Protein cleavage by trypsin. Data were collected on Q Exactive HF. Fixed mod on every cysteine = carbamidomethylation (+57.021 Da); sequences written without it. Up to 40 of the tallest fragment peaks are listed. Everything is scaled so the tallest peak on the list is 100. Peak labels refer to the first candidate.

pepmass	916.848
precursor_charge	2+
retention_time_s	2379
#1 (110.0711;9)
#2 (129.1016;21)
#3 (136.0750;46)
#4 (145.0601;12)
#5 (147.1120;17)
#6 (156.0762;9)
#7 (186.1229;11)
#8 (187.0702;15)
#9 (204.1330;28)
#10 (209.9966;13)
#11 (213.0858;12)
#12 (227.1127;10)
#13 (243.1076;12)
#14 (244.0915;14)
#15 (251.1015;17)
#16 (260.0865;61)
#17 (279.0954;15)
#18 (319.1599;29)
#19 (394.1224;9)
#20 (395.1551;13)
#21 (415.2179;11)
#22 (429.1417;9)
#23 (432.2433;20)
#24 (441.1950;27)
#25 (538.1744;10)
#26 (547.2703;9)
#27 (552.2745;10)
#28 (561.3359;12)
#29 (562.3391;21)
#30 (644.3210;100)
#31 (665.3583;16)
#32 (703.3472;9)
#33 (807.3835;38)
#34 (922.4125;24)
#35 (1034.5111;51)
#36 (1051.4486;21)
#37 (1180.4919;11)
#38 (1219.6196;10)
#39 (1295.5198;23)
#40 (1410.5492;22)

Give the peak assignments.
147.1120 = y1 +K | 204.1330 = y2 +G | 319.1599 = y3 +D | 432.2433 = y4 +L | 547.2703 = y5 +D | 644.3210 = y6 +P | 807.3835 = y7 +Y | 922.4125 = y8 +D | 1051.4486 = y9 +E | 1180.4919 = y10 +E | 1295.5198 = y11 +D | 1410.5492 = y12 +D | 145.0601 = b2 +SG | 260.0865 = b3 +D | 538.1744 = b5 +YD | 129.1016 = y1-H2O | 186.1229 = y2-H2O | 415.2179 = y4-NH3 | 213.0858 = internal PD | 251.1015 = internal DY-CO | 279.0954 = internal DY | 394.1224 = internal DYD | 441.1950 = internal PDLD | 136.0750 = Y immonium

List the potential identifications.
  SGDYDDEEDYPDLDGK [0.99]

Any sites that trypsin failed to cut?
No missed cleavages.

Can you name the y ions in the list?
y1, y2, y3, y4, y5, y6, y7, y8, y9, y10, y11 and y12.

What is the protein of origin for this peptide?
Allograft inflammatory factor 1-like isoform X1 (LOC116296482, A0A6P8I5U8, Actinia tenebrosa), residues 33 to 48.